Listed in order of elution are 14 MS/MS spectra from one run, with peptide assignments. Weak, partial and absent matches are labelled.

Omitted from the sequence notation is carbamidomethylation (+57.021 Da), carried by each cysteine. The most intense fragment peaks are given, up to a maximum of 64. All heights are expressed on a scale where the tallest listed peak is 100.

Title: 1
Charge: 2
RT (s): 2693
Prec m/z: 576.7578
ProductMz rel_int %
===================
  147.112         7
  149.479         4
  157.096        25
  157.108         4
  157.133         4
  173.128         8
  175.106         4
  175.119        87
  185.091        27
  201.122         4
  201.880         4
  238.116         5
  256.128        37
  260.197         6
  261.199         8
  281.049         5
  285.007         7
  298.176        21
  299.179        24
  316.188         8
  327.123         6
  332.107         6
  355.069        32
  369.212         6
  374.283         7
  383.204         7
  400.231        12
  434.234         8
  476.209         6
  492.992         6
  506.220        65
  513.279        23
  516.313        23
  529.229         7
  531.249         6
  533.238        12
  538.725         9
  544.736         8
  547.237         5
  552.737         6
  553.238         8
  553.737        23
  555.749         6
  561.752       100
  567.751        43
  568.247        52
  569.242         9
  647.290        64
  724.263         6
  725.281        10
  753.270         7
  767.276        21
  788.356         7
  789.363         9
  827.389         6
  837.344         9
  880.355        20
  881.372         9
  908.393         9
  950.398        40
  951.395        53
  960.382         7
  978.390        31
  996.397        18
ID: SPALDSCPQR plus a sodium ion in place of a proton (+21.982 Da), site not determined
Conf.: 90%
Explained peaks:
175.119: y1
506.220: b5
647.290: y5
951.395: y8-NH3
568.247: precursor-NH3++
567.751: precursor-H2O++
950.398: a9
256.128: b3
978.390: b9
185.091: b2
157.096: a2
767.276: y6-NH3
880.355: y7-NH3
533.238: y9++
400.231: y3
960.382: b9-H2O
383.204: y3-NH3
369.212: b4
238.116: b3-H2O
157.108: y1-H2O

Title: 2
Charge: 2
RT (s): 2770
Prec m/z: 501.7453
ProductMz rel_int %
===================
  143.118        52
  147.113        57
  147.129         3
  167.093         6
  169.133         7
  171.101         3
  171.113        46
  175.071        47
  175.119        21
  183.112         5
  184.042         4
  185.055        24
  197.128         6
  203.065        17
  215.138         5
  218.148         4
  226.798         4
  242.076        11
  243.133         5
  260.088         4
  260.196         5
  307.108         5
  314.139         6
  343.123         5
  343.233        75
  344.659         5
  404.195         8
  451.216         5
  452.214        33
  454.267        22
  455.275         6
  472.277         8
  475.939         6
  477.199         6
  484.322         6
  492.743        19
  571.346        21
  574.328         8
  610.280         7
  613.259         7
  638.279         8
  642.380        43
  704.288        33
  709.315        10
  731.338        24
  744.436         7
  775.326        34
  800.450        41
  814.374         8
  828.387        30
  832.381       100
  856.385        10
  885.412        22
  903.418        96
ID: VATTNEAFK with a sodium ion in place of a proton (+21.982 Da) (unlocalised)
Conf.: 90%
Explained peaks:
832.381: y7
903.418: y8
147.113: y1
143.118: a2
171.113: b2
452.214: y8++
828.387: a8
731.338: y6
885.412: y8-H2O
492.743: precursor-H2O++
709.315: b7
856.385: b8
638.279: b6
814.374: y7-H2O
613.259: y5-NH3
610.280: a6

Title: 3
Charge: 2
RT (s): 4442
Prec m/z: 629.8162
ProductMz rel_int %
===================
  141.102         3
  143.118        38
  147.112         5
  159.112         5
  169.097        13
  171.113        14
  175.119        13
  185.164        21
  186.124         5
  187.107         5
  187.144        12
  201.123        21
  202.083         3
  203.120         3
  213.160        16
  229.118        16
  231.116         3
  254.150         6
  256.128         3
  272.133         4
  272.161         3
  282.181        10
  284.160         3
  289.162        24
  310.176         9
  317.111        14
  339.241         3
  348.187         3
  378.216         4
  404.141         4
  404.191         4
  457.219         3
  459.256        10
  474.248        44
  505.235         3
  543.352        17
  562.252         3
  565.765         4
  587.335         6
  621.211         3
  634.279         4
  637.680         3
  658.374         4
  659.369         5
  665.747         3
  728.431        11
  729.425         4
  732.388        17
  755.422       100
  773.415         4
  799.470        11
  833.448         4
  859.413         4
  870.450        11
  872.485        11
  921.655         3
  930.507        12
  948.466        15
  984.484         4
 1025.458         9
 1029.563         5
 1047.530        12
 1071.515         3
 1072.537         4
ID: VSSNDPALPAMR at M+1
Conf.: 99%
Explained peaks:
755.422: y7
474.248: y4
317.111: int SND
169.097: b2-H2O
175.119: y1
870.450: y8
282.181: int PAL
587.335: y5
187.107: b2
159.112: a2
658.374: y6
404.141: int SSND
984.484: y9
378.216: y7++
457.219: y4-NH3
1071.515: y10
256.128: b3-H2O

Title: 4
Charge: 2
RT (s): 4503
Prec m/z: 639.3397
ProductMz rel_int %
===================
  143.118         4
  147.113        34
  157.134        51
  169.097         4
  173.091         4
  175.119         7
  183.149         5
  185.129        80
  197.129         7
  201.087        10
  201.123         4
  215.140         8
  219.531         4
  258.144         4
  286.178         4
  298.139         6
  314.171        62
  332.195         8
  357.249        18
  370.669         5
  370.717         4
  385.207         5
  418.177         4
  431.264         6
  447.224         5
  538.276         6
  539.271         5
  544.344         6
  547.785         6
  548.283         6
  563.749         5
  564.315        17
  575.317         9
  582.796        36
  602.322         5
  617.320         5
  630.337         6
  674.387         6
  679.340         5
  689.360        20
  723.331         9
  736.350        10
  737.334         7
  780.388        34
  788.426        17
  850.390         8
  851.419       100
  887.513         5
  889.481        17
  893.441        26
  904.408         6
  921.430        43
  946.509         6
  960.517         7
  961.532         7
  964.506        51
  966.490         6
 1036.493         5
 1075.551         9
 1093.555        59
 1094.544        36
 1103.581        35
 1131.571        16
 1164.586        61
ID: IAEIATDNAPIK with a sodium ion in place of a proton (+21.982 Da); the site is not settled
Conf.: 90%
Explained peaks:
851.419: y8
185.129: b2
314.171: b3
1164.586: y11
1093.555: y10
964.506: y9
157.134: a2
921.430: b9
582.796: y11++
147.113: y1
780.388: y7
357.249: y3
1131.571: b11
736.350: b7
201.087: int AE
850.390: b8
904.408: b9-NH3
538.276: y10-H2O++
630.337: precursor-H2O++
385.207: int AEIA
679.340: y6
286.178: a3
169.097: int AP
173.091: int AT

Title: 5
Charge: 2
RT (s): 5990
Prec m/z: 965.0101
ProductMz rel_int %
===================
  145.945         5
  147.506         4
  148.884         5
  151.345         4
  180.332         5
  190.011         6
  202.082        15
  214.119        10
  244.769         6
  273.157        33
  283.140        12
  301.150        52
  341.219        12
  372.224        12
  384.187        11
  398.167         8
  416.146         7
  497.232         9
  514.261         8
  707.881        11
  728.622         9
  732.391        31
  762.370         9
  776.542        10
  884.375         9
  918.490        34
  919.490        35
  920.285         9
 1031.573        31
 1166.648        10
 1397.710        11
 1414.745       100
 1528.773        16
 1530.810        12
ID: SGGVVNPANTISVQDLQTK at M+1
Conf.: 90%
Explained peaks:
1414.745: y13
301.150: b4
919.490: y8 iso1
918.490: y8
273.157: a4
732.391: y6
1031.573: y9
202.082: b3
283.140: b4-H2O
707.881: y13++
384.187: int PANT
214.119: int VN
497.232: b6-NH3
514.261: b6

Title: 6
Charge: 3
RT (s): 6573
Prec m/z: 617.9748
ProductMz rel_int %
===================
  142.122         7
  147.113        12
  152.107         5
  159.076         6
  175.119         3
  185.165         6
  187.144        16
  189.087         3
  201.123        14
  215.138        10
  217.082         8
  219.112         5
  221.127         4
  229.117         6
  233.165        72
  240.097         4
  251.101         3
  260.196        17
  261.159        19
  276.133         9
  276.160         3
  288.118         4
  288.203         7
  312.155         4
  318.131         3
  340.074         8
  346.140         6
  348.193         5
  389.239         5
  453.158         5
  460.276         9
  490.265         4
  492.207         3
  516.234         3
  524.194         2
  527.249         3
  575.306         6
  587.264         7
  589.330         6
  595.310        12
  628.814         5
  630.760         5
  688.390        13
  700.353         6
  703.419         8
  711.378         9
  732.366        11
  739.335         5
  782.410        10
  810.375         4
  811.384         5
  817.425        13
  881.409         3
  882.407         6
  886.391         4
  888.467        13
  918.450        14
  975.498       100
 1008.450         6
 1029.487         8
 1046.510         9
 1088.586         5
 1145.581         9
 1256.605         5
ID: LTDTFQVQWHGYDLK at M+1
Conf.: 99%
Explained peaks:
260.196: y2
187.144: a2
918.450: y7
147.113: y1
595.310: y5
732.366: y6
215.138: b2
1145.581: y9
1046.510: y8
1029.487: y8-NH3
1256.605: b10
628.814: b10++
810.375: y13-NH3++
312.155: b3-H2O
318.131: int TDT
492.207: int DTFQ

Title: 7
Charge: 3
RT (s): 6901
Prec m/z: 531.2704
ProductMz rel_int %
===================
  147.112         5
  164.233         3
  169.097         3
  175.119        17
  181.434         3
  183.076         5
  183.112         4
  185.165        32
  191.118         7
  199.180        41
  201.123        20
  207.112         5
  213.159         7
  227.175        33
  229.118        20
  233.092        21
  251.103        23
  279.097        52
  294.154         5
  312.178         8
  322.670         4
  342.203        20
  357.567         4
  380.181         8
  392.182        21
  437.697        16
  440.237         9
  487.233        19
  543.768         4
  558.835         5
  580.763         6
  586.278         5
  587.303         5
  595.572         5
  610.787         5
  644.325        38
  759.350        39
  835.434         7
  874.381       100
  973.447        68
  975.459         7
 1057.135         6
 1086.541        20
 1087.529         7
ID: YDLLIVDDGFQHR at M+1
Conf.: 99%
Explained peaks:
874.381: y7
973.447: y8
279.097: b2
199.180: int LL-CO
759.350: y6
644.325: y5
227.175: int LL
185.165: int IV-CO
251.103: a2
392.182: b3
342.203: int DLL
1086.541: y9
229.118: int DL
201.123: int DL-CO
487.233: y8++
175.119: y1
437.697: y7++
440.237: y3
380.181: y6++
312.178: y2
213.159: int IV
587.303: y4
294.154: y4++
322.670: y5++
543.768: y9++

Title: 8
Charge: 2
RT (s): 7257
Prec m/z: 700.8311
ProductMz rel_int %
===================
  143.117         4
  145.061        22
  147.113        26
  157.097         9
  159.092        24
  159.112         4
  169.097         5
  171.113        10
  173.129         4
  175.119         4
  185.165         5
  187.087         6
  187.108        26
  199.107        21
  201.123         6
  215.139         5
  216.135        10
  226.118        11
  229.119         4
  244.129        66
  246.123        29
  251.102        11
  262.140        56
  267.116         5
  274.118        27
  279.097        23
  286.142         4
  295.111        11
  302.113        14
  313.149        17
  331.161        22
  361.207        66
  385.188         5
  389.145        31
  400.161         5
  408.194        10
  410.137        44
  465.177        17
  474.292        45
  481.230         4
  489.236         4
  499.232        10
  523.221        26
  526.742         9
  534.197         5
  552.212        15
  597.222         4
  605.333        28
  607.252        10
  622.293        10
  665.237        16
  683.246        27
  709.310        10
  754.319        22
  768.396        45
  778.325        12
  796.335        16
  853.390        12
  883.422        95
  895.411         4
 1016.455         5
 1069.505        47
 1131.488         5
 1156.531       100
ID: SGVSWDYMIVDK at M+1
Conf.: 99%
Explained peaks:
1156.531: y9
883.422: y7
361.207: y3
244.129: b3
262.140: y2
1069.505: y8
474.292: y4
768.396: y6
410.137: int DYM
389.145: int SWD
246.123: int SW-CO
605.333: y5
274.118: int SW
187.108: int VS
523.221: int DYMI
147.113: y1
159.092: immonium W
279.097: int DY
331.161: b4
145.061: b2
313.149: b4-H2O
465.177: int WDY
552.212: int SWDY
302.113: int WD
226.118: b3-H2O
295.111: int YM
251.102: int DY-CO
408.194: int YMI
216.135: a3
499.232: b5-H2O
157.097: int GV
526.742: y8-NH3++
267.116: int YM-CO
169.097: int VS-H2O
159.112: int VS-CO

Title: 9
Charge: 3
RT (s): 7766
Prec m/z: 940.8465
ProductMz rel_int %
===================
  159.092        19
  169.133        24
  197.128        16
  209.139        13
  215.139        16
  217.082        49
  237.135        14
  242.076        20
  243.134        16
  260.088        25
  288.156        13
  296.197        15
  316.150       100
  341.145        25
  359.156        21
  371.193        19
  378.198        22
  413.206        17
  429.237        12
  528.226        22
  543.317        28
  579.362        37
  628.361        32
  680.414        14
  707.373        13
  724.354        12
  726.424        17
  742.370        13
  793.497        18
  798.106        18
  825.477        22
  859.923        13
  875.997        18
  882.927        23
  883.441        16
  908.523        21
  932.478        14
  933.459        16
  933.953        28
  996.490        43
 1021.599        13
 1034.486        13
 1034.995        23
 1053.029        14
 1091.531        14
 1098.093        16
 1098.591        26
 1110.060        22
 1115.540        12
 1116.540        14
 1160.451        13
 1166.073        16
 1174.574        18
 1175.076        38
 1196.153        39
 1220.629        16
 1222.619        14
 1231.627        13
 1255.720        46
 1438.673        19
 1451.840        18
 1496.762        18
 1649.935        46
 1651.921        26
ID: TDVLPVTDDLTPTPVPHLDLTPPPIR at M+1
Conf.: 99%
Explained peaks:
316.150: b3
217.082: b2
1649.935: y15
1255.720: y11
1196.153: y22++
579.362: y5
628.361: y11++
1098.591: y20++ iso1
825.477: y15++
908.523: y8
793.497: y7
875.997: y16++
1451.840: y13
726.424: y13++
413.206: int PVTD
1098.093: y20++
680.414: y6
288.156: a3
1021.599: y9
429.237: b4

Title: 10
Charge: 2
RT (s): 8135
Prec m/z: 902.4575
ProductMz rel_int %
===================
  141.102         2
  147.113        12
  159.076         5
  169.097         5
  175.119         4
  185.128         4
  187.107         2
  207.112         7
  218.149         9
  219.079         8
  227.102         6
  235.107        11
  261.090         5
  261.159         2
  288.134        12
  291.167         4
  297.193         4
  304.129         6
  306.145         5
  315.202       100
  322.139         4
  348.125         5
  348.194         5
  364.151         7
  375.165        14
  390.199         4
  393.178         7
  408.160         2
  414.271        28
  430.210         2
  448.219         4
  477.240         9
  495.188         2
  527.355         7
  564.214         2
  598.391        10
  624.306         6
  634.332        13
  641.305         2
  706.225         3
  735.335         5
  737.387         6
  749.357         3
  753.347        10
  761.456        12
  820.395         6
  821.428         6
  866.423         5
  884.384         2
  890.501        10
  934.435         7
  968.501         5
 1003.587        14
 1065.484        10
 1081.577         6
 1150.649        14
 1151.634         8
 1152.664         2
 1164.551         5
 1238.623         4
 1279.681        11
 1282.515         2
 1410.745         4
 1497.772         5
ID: ASFSMEFLEYAIVPAK at M+1
Conf.: 99%
Explained peaks:
315.202: y3
414.271: y4
375.165: b4-H2O
1150.649: y10
1003.587: y9
147.113: y1
761.456: y7
288.134: b3-H2O
235.107: int SF
1279.681: y11
890.501: y8
598.391: y6
218.149: y2
219.079: int SM
364.151: int EYA
393.178: b4
207.112: int SF-CO
527.355: y5
304.129: int SFS-H2O
169.097: int PA
159.076: b2
1497.772: y13
261.090: int ME
306.145: b3
348.194: int YAI
185.128: int AI
297.193: y3-H2O
322.139: int SFS
390.199: int EFL
1410.745: y12
495.188: int FSME
261.159: int FL
141.102: int PA-CO
408.160: int MEF

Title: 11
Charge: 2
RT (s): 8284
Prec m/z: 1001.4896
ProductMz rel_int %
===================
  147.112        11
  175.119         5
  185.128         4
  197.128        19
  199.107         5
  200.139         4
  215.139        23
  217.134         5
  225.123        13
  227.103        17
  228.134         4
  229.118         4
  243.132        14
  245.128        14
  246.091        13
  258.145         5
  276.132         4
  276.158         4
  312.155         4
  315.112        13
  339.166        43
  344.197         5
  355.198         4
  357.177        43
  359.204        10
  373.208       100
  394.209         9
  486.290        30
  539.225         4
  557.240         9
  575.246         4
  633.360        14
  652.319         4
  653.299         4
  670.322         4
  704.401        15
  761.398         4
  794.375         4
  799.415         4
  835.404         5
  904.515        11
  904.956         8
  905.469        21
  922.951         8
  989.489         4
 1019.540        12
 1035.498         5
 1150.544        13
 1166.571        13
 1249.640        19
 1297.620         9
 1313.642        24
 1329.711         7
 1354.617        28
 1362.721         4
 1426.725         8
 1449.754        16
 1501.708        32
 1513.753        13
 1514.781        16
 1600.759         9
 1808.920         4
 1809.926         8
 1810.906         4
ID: EINMSLFM[+15.9949]DSLAFLPEK at M+1
Conf.: 99%
Explained peaks:
373.208: y3
339.166: b3-H2O
357.177: b3
486.290: y4
1313.642: y11
215.139: a2
1249.640: y11-CH4SO
227.103: int PE
1449.754: y13-CH4SO
704.401: y6
633.360: y5
243.132: b2
1513.753: y13
225.123: b2-H2O
246.091: int NM
1166.571: y10
1019.540: y9
147.112: y1
904.515: y8
557.240: b5-H2O
1426.725: y12
835.404: b7
258.145: y2-H2O
199.107: int PE-CO
276.158: y2
200.139: int IN-CO
670.322: b6-H2O
228.134: int IN
575.246: b5
355.198: y3-H2O
185.128: int LA
1362.721: y12-CH4SO

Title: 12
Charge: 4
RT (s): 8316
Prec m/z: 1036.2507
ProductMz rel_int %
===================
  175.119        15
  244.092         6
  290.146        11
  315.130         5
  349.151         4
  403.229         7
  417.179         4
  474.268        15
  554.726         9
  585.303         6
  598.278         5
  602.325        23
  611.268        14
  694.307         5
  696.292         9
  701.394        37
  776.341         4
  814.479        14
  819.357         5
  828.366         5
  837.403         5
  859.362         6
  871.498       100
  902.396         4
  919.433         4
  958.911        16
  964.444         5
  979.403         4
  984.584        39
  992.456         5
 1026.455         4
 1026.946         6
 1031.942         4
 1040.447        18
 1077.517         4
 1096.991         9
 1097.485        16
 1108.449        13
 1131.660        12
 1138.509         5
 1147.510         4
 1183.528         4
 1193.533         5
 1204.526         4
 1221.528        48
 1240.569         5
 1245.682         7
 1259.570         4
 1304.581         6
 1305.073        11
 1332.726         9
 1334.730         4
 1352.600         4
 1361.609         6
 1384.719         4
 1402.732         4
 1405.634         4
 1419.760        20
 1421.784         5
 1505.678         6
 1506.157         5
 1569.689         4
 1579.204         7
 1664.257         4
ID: DNPYSHHQEIPSYSFNYLTADQLSSNFIGIVQAIDR at M+2
Conf.: 80%
Other candidates: DNPYSHHQEIPSYSFNYLTADQ[+0.9840]LSSNFIGIVQAIDR at M+1, 15%
Either deamidation, or the instrument picked a heavier isotope.
Explained peaks (best match):
871.498: y8
1221.528: b10
984.584: y9
701.394: y6
602.325: y5
1419.760: y13
1040.447: b17++
1097.485: b18++ iso1
958.911: b16++
474.268: y4
175.119: y1
814.479: y7
611.268: b10++
1108.449: b9
1131.660: y10
1305.073: b22++ iso1
290.146: y2
1332.726: y12
1096.991: b18++
554.726: b9++
403.229: y3
244.092: int DQ
1304.581: b22++
585.303: y5-NH3
819.357: b14-H2O++
315.130: int ADQ
1138.509: b19-H2O++
694.307: b12-H2O++
1193.533: a10
828.366: b14++
349.151: int SFN
1569.689: b27-H2O++
1402.732: y13-NH3
1147.510: b19++
1352.600: b23-NH3++
979.403: b8

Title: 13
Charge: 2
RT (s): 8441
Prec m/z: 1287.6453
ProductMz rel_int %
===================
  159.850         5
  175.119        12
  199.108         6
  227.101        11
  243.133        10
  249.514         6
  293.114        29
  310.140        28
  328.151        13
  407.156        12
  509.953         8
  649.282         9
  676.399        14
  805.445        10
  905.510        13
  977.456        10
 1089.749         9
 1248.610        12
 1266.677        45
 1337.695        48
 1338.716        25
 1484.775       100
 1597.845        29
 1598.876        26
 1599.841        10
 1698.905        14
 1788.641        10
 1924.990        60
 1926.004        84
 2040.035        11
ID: EIYENPETIFASQFVESTSLLR at M+1
Conf.: 90%
Explained peaks:
1484.775: y13
1926.004: y17 iso1
1924.990: y17
1337.695: y12
1266.677: y11
293.114: int YE
1597.845: y14
310.140: int PET-H2O
1698.905: y15
676.399: y6
328.151: int PET
175.119: y1
407.156: int YEN
227.101: int PE
805.445: y7
243.133: b2
649.282: b5
199.108: int PE-CO

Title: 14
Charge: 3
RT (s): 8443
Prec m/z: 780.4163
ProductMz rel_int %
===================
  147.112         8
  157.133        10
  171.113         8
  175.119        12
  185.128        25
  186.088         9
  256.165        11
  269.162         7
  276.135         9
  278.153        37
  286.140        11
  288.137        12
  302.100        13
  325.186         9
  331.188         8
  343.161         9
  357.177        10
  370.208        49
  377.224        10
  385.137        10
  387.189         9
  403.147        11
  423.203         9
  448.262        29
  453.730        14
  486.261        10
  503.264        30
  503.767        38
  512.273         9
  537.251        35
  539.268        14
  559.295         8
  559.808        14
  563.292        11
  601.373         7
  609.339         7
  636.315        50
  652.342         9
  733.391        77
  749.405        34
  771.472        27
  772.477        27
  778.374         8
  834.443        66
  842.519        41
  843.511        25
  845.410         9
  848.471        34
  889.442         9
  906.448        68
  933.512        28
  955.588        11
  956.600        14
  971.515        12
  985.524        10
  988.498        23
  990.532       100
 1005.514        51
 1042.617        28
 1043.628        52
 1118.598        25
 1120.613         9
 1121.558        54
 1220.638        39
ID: LAANPPPMNVLVMGVTGLDAVMK at M+1
Conf.: 99%
Explained peaks:
990.532: y10
733.391: y7
906.448: b9
834.443: y8
1121.558: y11
1005.514: b10
636.315: int PPPMNV
370.208: b4
1220.638: y12
278.153: y2
537.251: int PPPMN
448.262: y4
933.512: y9
185.128: b2
1118.598: b11
988.498: b10-NH3
539.268: int PPMNV
288.137: int VMG
286.140: int GLD
256.165: b3
563.292: y5
357.177: int GLDA
157.133: a2
377.224: y3
423.203: int PPPM
387.189: int TGLD
186.088: int AN
171.113: int GL
147.112: y1

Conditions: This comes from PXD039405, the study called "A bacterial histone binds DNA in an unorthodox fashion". Sample details: organism: Bdellovibrio bacteriovorus; material: cells; extract: whole cell extract; method: Q Exactive, HCD, 120 min gradient. The peptides result from digestion with trypsin. The fragments were produced by HCD.